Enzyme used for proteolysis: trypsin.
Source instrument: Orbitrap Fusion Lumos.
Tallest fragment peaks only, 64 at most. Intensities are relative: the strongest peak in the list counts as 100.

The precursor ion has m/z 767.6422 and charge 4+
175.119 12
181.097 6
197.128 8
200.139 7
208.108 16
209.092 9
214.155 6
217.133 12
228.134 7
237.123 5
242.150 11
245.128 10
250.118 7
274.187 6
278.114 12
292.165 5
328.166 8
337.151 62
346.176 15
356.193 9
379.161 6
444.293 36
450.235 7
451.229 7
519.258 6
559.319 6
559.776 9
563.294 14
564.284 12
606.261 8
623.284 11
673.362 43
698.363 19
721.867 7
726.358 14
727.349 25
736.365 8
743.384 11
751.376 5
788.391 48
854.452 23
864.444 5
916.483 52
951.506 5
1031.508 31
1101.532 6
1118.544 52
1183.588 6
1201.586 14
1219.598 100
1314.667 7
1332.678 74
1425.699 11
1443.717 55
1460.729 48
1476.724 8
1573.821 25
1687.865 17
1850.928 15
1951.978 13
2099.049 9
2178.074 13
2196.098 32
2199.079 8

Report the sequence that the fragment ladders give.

Precursor m/z 767.6422, charge 4+, neutral mass 3066.540 Da.

y series, C-terminal residue first, counted from water plus a proton (19.018):
y1 175.119: +156.101 = R
y2 274.187: +99.068 = V
y4 444.293: +170.106 = possibly A + V, or G + L/I (order not shown)
y5 559.319: +115.026 = D
y6 673.362: +114.043 = N
y7 788.391: +115.029 = D
y8 916.483: +128.092 = K
y9 1031.508: +115.025 = D
y10 1118.544: +87.036 = S
y11 1219.598: +101.054 = T
y12 1332.678: +113.080 = L/I
y13 1460.729: +128.051 = Q
y14 1573.821: +113.092 = L/I
y15 1687.865: +114.044 = N
y16 1850.928: +163.063 = Y
y17 1951.978: +101.050 = T
y18 2099.049: +147.071 = F
y19 2196.098: +97.049 = P
Last y -> MH+ (whole peptide): 871.45 = unidentified residues

These steps get as far as <871.45>PFTYNLQLTSDKDND<170.106>VR, leaving the gaps open. I and L are not distinguished.

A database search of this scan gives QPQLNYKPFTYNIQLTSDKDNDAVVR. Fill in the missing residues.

871.45 = QPQLNYK (calculated 871.455)
170.106 = AV (calculated 170.106)
Peptide mass: 3066.541 Da (calculated).

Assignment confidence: 0.99
What each peak is: {"y1": 175.119, "int. LN-28": 200.139, "b2-18": 208.108, "b2-17": 209.092, "int. QL-28": 214.155, "int. PF-28": 217.133, "int. LN": 228.134, "int. QL": 242.150, "int. PF": 245.128, "int. NY-28": 250.118, "y2": 274.187, "int. NY": 278.114, "int. YK": 292.165, "int. PFT-18": 328.166, "b3-17": 337.151, "int. PFT": 346.176, "int. QLN": 356.193, "int. TYN": 379.161, "y4": 444.293, "b4-17": 450.235, "int. QLNY": 519.258, "y5": 559.319, "y10(2+)": 559.776, "y15(3+)": 563.294, "b5-17": 564.284, "int. PFTYN": 623.284, "y6": 673.362, "y13-18(2+)": 721.867, "b6-18": 726.358, "b6-17": 727.349, "int. PFTYNI": 736.365, "y7": 788.391, "b7-18": 854.452, "y8": 916.483, "b8-18": 951.506, "y9": 1031.508, "y10": 1118.544, "y11-18": 1201.586, "y11": 1219.598, "y12-18": 1314.667, "y12": 1332.678, "y13-17": 1443.717, "y13": 1460.729, "b12-18": 1476.724, "y14": 1573.821, "y15": 1687.865, "y16": 1850.928, "y17": 1951.978, "y18": 2099.049, "y19-18": 2178.074, "y19": 2196.098}